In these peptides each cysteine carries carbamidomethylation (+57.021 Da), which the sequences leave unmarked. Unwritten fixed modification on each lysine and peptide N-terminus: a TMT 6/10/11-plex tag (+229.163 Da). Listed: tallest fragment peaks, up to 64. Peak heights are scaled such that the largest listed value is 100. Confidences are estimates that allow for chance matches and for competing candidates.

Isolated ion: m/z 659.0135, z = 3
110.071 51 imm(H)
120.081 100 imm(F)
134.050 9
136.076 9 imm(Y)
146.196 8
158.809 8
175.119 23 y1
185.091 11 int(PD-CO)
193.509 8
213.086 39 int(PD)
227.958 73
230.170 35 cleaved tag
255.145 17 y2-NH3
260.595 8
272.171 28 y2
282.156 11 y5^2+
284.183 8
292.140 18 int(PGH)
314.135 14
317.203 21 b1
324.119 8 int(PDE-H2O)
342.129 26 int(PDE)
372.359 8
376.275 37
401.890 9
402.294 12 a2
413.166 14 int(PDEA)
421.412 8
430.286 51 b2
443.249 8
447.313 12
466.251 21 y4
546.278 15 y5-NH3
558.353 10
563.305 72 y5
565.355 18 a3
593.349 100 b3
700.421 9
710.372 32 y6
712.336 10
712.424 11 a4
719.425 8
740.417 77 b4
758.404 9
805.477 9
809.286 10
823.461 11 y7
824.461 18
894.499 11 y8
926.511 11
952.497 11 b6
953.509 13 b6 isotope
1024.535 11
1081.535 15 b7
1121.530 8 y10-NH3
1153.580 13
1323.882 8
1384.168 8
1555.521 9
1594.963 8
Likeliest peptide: SLYFPDEAIFPGHPR
Confidence: 0.99
Other possibilities: nothing close
Modified residues: only the fixed ones; Formula: C91[13C]4H136N21[15N]O24; Calculated monoisotopic mass: 1974.0202 Da; Share of listed intensity explained: 71%; Backbone bonds with an ion: 12 of 14; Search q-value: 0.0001; Protein: Glutamate--cysteine ligase (Gclc, Q9W3K5); Taxon: Drosophila melanogaster; Observed mass: 1974.019 Da; Residues whose order the peaks leave open: P5-D6, G12-H13

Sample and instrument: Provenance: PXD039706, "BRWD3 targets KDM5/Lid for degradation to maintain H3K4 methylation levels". The sample was obtained from Drosophila melanogaster. Recorded for this sample: material: embryos; time: 18-24 h after egg laying; extract: anti-HA immunoprecipitation; mixed conditions: BRWD3-HA IP and Oregon-R control IP, 3 replicates each. The protease used was trypsin. For these measurements the instrument was Orbitrap Fusion and fragmentation was done by HCD.